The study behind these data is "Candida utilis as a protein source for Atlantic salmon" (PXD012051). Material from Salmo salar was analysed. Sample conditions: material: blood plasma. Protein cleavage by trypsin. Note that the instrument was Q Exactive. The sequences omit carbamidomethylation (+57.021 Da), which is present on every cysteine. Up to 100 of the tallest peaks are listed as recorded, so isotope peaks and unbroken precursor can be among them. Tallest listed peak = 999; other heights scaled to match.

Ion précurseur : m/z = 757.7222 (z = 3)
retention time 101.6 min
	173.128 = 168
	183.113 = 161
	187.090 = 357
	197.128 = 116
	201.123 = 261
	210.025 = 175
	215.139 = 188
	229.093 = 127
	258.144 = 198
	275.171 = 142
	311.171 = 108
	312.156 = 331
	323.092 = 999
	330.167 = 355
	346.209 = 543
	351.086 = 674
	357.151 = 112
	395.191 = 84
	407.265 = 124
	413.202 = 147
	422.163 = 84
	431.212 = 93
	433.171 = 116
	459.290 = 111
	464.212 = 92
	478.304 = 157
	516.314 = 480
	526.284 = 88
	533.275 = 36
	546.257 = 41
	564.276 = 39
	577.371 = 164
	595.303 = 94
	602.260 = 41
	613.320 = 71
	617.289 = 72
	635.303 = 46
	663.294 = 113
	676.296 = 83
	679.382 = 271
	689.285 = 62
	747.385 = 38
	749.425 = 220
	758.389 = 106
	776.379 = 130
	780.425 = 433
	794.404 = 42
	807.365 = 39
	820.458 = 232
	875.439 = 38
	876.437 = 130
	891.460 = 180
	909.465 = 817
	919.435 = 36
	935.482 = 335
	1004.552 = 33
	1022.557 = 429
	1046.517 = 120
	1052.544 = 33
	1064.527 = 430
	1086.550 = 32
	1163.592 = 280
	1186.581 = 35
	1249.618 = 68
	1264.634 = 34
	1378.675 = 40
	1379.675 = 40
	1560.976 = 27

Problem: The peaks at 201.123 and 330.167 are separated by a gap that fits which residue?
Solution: Difference 129.044, in line with glutamate (E) (residue mass 129.043).

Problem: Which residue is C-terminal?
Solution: Lysine [K].

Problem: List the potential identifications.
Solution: ISELTSYVNNQIETYGIAQK [highly likely, 95%]

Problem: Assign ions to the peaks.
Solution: a2 (173.128); b2-H2O (183.113); int LT-H2O (197.128); b2 (201.123); int LT (215.139); int NN (229.093); y2-NH3 (258.144); y2 (275.171); b3-H2O (312.156); b3 (330.167); y3 (346.209); int NNQ (357.151); int SELT (431.212); y4 (459.290); int SYVN (464.212); y5 (516.314); b5-H2O (526.284); b6-H2O (613.320); y6 (679.382); b7-H2O (776.379); y7 (780.425); b7 (794.404); b8-H2O (875.439); y8-H2O (891.460); y8 (909.465); y9-H2O (1004.552); y9 (1022.557); b11 (1249.618); y11 (1264.634); y12 (1378.675); y12 isotope (1379.675)

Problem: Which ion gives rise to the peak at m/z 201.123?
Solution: The ion b2 accounts for m/z 201.123: the first 2 residues (IS), charge 1+.

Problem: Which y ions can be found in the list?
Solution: y2, y3, y4, y5, y6, y7, y8, y9, y11 and y12.

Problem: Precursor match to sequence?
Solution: Theoretical m/z 757.7216; mass error +0.8 ppm.

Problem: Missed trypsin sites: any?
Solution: No, none.